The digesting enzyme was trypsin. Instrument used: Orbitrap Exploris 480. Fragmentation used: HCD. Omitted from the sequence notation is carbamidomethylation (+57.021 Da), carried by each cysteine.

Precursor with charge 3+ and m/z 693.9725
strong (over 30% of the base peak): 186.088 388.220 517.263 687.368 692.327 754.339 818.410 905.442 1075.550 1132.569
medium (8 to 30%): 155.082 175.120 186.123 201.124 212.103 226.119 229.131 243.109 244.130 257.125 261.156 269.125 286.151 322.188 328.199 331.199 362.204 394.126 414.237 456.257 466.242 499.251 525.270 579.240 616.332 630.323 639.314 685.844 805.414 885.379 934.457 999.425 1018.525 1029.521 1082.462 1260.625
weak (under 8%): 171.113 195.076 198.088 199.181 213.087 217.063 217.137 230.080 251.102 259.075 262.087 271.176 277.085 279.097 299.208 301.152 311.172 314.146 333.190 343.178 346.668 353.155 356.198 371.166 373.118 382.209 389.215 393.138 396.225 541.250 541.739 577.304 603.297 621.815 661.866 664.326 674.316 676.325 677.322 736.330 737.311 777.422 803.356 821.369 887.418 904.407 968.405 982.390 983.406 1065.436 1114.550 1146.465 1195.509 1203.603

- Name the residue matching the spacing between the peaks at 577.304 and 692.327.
  The spacing comes out at 115.023. That corresponds to aspartate (D), residue mass 115.027.

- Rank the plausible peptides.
  - IGKDYDIEM[Oxidation]NMDNYTNK (confidence 0.99)

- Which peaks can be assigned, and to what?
    171.113 b2
  244.130 y2-NH3
  261.156 y2
  299.208 b3
  301.152 int GKD
  346.668 b6++
  362.204 y3
  394.126 int DYD
  396.225 b4-H2O
  414.237 b4
  525.270 y4
  541.250 b9++
  577.304 b5
  639.314 y5
  674.316 b6-H2O
  692.327 b6
  736.330 y6-H2O
  737.311 y6-NH3
  754.339 y6
  777.422 a7
  805.414 b7
  885.379 y7
  934.457 b8
  982.390 y8-NH3
  999.425 y8
  1082.462 y9-CH4SO
  1146.465 y9
Likely interfering peptide: GAGAGGLSMAVEGPSK (2+, m/z 694.85): b3 186.088, b4 257.125, b5 314.146, y3 331.199, b6 371.166, y4 388.220, y5 517.263, y6 616.332, y7 687.368, y8 818.410, y9 905.442, y10 1018.525, y11 1075.550, y12 1132.569, y13 1203.603, y14 1260.625